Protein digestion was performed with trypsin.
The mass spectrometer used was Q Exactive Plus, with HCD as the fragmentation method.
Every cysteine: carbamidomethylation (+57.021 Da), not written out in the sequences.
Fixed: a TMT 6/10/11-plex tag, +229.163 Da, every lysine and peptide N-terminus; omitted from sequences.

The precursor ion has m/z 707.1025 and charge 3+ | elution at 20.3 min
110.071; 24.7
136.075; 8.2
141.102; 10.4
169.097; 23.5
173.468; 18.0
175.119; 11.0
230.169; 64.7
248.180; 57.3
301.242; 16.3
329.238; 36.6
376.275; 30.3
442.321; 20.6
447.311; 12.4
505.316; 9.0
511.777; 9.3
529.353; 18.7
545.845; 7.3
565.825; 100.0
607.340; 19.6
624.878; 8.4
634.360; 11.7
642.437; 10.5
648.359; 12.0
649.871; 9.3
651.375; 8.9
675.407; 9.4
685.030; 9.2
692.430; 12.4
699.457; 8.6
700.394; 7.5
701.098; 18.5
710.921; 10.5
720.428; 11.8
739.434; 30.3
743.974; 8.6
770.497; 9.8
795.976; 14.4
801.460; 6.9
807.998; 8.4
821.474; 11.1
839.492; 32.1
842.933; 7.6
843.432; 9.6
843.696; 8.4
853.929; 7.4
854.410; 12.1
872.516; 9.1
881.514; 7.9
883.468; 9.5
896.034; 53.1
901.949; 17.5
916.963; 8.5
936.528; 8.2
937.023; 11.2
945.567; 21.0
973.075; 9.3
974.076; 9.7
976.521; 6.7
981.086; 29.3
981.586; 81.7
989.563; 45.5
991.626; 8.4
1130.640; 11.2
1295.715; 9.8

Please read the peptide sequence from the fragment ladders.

From precursor m/z 707.1025 and charge 3+, the neutral mass comes to 2118.286 Da.

Reading from the C-terminal end, the y series starts at water plus a proton (19.018):
y1 376.275: +357.257 = K(+229.16)
y2 505.316: +129.041 = E
y3 634.360: +129.044 = E
y4 991.626: +357.266 = K(+229.16)
From the last y ion up to MH+: 1127.67 = an unassigned stretch

b series, N-terminal residue first, counted from a proton (1.007):
b1 329.238: +328.231 = V with the terminal +229.16
b2 442.321: +113.083 = L/I
b3 529.353: +87.032 = S
b4 642.437: +113.084 = L/I
b5 699.457: +57.020 = G
b6 770.497: +71.040 = A

From b 770.497, y 991.626 and the neutral mass: 358.18 = an unassigned stretch

Together the steps give VLSLGA[358.18 Da]KEEK, with each open stretch written as its mass. Each L may be isoleucine.

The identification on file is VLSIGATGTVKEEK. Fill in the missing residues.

TGTV accounts for the 358.18 gap (calc. 358.185).
Total: 2118.287 Da calculated, 2118.286 Da from the precursor.

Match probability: 0.99
Labelled peaks: 230.169 is tag ion; 301.242 is a1; 329.238 is b1; 376.275 is y1; 442.321 is b2; 505.316 is y2; 529.353 is b3; 545.845 is y5^2; 624.878 is y7^2; 634.360 is y3; 642.437 is b4; 675.407 is y8^2; 699.457 is b5; 701.098 is precursor-H2O^3; 710.921 is y9^2; 739.434 is y10^2; 770.497 is b6; 795.976 is y11^2; 807.998 is b12^2; 839.492 is y12^2; 872.516 is b13^2; 896.034 is y13^2; 991.626 is y4